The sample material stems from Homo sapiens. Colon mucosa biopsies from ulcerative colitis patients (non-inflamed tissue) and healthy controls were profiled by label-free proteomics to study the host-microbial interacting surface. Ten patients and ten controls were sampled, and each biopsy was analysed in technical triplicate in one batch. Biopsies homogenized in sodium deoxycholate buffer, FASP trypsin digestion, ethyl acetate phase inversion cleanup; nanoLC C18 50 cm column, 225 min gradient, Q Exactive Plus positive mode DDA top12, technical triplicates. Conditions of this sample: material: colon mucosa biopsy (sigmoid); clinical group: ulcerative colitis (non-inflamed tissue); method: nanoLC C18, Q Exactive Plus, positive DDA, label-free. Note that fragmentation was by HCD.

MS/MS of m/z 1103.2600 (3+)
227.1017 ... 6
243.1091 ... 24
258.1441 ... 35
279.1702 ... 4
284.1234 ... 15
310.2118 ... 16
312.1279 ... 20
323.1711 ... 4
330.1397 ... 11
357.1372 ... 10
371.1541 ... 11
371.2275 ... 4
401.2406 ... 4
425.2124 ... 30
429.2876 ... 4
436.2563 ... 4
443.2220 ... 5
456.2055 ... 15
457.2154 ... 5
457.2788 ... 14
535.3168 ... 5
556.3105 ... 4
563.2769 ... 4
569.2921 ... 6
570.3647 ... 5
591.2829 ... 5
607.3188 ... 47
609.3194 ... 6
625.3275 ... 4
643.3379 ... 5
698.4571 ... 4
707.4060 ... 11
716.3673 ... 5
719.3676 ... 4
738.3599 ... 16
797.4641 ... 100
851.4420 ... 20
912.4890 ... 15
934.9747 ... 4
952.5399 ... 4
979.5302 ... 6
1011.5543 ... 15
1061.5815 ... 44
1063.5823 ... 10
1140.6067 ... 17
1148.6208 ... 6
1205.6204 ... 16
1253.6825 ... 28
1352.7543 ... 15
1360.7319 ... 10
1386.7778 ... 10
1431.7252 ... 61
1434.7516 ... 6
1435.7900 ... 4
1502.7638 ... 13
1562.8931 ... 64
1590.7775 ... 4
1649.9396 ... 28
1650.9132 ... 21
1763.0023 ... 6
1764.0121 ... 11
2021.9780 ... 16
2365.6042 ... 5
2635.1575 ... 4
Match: GASGMGGITAVTVNQSLLSPLVLEVDPNIQAVR picked at isotope +1
Confidence: 0.60
Alternative assignments: GASGMGGITAVTVN[+0.9840]QSLLSPLVLEVDPNIQAVR, 0.15; GASGMGGITAVTVNQ[+0.9840]SLLSPLVLEVDPNIQAVR, 0.10
Species: Homo sapiens
Peaks accounted for (top candidate):
310.21: internal-PLV
312.13: internal-NQS-18
330.14: internal-NQS
371.23: internal-AVTV
401.24: internal-SLLS
443.22: internal-TVNQ
797.46: y7
912.49: y8
1011.55: y9
1140.61: y10
1253.68: y11
1352.75: y12
1386.78: y26-17^2+
1562.89: y14
1649.94: y15
1763.00: y16
1764.01: y16 M+1